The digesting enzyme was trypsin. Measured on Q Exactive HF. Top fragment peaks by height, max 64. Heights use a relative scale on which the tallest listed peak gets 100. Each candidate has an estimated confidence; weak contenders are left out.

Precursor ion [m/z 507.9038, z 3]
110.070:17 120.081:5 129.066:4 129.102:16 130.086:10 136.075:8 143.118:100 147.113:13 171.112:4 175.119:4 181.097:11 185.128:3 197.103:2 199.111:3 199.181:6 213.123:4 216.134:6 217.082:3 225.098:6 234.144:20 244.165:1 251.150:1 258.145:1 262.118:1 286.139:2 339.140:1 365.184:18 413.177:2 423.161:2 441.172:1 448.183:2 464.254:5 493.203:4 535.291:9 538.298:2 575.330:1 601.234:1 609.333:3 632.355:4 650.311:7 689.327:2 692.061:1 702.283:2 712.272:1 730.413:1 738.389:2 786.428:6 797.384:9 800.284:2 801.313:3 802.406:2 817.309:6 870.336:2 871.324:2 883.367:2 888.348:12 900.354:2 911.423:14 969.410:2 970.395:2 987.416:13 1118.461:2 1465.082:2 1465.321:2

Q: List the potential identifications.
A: (cam)-LSESHNFDAVMSK - 0.90

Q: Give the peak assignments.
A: 143.118 a1, 234.144 y2, 365.184 y3, 110.070 immonium H, 129.102 y1-H2O, 911.423 y8, 147.113 y1, 987.416 b8, 130.086 y1-NH3, 535.291 y5, 797.384 y7, 650.311 y6, 225.098 internal-SH, 216.134 y2-H2O, 464.254 y4, 120.081 immonium F, 171.112 b1, 217.082 internal-SE, 286.139 internal-DAV, 197.103 internal-SH-CO, 970.395 b8-NH3, 448.183 internal-NFDA, 969.410 b8-H2O, 441.172 internal-SESH, 339.140 internal-SHN, 258.145 b2, 262.118 internal-NF